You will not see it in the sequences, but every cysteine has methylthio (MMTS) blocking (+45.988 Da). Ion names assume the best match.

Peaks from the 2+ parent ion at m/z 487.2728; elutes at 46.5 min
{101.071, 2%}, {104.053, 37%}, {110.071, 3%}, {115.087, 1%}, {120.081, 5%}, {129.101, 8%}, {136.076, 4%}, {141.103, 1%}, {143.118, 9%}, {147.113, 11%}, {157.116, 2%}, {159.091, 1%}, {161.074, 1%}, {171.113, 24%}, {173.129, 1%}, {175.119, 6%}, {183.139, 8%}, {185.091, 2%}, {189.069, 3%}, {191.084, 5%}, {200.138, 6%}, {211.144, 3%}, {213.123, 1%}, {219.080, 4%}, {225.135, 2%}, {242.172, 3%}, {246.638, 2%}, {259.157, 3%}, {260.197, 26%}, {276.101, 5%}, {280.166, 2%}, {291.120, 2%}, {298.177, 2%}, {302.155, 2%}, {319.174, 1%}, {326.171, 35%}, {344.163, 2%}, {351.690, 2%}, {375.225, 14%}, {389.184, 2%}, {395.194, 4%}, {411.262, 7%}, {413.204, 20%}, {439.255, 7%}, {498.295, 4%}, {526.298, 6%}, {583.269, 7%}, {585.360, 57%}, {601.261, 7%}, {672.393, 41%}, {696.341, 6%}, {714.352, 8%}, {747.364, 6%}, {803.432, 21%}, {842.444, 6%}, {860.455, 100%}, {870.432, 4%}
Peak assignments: 147.113 is y1 | 260.197 is y2 | 375.225 is y3 | 585.360 is y5 | 672.393 is y6 | 803.432 is y7 | 860.455 is y8 | 171.113 is b2 | 302.155 is b3 | 389.184 is b4 | 714.352 is b7 | 129.101 is y1-18 | 842.444 is y8-18 | 696.341 is b7-18 | 143.118 is a2 | 161.074 is int GM-28 | 185.091 is int SP | 189.069 is int GM | 191.084 is int MS-28 | 211.144 is int PL | 219.080 is int MS | 276.101 is int GMS | 280.166 is int SPL-18 | 298.177 is int SPL | 326.171 is int PLD | 413.204 is int SPLD | 439.255 is int PLDI | 104.053 is Imm-M
Sequence: LGMSPLDIK
Confidence in the match: very high
Formula: C43H76N10O13S; Monoisotopic mass: 972.5314 Da; Precursor error: -0.4 ppm; Share of listed intensity explained: 82%; Protein: Metalloendopeptidase (Astl, A0AAD8D7Y6); Precursor neutral mass: 972.531 Da; Order not shown by the fragments: P5-L6

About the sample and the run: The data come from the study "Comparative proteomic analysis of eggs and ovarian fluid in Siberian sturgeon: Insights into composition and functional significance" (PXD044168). Organism(s): Acipenser baerii. The protein sample was treated with trypsin for digestion. Instrument for these spectra: Orbitrap Exploris 480.